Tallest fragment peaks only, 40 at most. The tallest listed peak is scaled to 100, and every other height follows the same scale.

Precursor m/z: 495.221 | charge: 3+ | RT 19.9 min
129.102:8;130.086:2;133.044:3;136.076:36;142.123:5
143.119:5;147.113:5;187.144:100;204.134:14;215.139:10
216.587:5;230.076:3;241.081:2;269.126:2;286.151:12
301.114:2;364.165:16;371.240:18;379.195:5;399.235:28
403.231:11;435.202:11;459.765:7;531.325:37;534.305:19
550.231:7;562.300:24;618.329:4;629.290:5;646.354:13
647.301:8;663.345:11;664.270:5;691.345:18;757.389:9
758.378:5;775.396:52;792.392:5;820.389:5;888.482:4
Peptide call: RELYEENDAC[Carbamidomethyl]GK
Conf.: 0.99
Other contenders: none close
Calculated mass: 1482.6409 Da | Backbone bonds with an ion: 10 of 11 | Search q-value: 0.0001 | Protein: Mucin-2 (Fcgbpl1, E9PVG8) | Protein positions: 2217-2228 | Observed mass: 1482.641 Da | Order taken from the database: R1-E2
Explained peaks:
ion	m/z
y_1-H2O	129.102
y_1-NH3	130.086
imm. C(cam)	133.044
imm. Y	136.076
y_1	147.113
y_2	204.134
b_2-NH3	269.126
b_2	286.151
internal NDA	301.114
y_3	364.165
a_3	371.240
b_3	399.235
y_4	435.202
a_4	534.305
y_5	550.231
b_4	562.300
a_5	663.345
y_6	664.270
b_5	691.345
a_6	792.392
b_6	820.389

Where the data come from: Sample source (organism): Mus musculus. enzyme=trypsin. Mass spectrometer: Q Exactive. Fragmentation method: HCD.